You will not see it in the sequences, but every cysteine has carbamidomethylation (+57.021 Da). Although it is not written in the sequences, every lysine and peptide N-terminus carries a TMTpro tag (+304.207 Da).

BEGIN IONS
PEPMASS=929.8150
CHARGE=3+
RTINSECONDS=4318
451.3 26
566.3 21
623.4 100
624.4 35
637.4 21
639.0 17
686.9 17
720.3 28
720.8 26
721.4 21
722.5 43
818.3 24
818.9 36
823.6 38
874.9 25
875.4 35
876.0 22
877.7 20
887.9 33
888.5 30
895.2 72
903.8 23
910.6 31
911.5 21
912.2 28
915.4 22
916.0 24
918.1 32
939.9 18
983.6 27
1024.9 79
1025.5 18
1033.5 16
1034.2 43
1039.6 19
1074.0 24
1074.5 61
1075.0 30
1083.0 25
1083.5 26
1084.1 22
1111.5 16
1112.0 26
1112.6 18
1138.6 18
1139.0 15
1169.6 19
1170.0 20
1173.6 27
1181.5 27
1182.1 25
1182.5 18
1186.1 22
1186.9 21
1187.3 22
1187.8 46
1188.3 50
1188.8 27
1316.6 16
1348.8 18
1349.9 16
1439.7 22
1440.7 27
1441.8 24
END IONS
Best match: RYGDSEYTYPVIESTVGDK
Estimated confidence: 99%
Close rivals: nothing close
Mods: only the fixed ones
Mass error: -1.0 ppm
Matched intensity: 29%
Bonds covered: 11 of 18
Observed mass: 2786.423 Da
Assigned peaks: 451.3: y1; 566.3: y2; 623.4: y3; 639.0: b8²⁺; 720.3: b9²⁺; 722.5: y4; 818.9: b11²⁺; 823.6: y5; 875.4: b12²⁺; 888.5: y13²⁺; 910.6: y6; 911.5: y6 isotope; 1033.5: b15²⁺; 1039.6: y7; 1111.5: b17²⁺; 1348.8: y10; 1349.9: y10 isotope; 1439.7: b9

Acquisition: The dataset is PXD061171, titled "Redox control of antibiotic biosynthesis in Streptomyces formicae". Derived from Streptomyces formicae. Sample conditions: material: whole-cell biomass; medium: SFM agar; time: 5 days growth. The protease here was trypsin. How were the spectra acquired? On Orbitrap Eclipse, using CID. MS2 resolution: low (0.5 m/z tolerance).